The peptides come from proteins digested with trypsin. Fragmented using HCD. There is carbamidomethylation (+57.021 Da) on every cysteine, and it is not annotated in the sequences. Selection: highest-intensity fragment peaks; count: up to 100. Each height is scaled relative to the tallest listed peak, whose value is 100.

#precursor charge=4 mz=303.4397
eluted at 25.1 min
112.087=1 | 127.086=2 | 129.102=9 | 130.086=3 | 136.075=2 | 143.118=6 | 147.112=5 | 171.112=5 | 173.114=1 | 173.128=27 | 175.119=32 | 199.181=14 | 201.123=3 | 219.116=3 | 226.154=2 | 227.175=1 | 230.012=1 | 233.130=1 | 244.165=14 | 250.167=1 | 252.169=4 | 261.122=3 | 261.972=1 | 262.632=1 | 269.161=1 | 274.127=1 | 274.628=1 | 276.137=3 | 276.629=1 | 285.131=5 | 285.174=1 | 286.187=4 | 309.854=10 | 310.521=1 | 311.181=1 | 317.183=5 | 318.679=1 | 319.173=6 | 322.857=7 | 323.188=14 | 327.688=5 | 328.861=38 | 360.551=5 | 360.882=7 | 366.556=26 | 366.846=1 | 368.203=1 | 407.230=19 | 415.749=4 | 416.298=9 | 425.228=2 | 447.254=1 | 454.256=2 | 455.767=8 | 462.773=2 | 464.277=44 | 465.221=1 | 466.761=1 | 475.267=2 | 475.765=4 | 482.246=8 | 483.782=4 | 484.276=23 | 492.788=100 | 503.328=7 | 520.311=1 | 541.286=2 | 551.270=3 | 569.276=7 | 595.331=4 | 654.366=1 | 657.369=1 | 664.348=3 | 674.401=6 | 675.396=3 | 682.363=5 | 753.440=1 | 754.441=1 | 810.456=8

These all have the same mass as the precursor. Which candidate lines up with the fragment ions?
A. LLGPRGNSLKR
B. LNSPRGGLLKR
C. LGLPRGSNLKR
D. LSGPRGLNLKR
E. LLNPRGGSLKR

Candidate A.

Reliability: 99%
Identified fragments: 112.09 immonium R-NH3 | 143.12 internal LG-CO | 171.11 internal LG | 173.13 internal SL-CO | 175.12 y1 | 199.18 a2 | 201.12 internal SL | 227.18 b2 | 252.17 y4^2+ | 286.19 y2-NH3 | 309.85 y8^3+ | 311.18 internal GPR | 328.86 y9^3+ | 366.56 y10^3+ | 368.20 internal GPRG | 415.75 y7^2+ | 416.30 y3 | 425.23 internal PRGN | 455.77 y8-NH3^2+ | 464.28 y8^2+ | 483.78 y9-H2O^2+ | 484.28 y9-NH3^2+ | 492.79 y9^2+ | 503.33 y4 | 657.37 y6-NH3 | 674.40 y6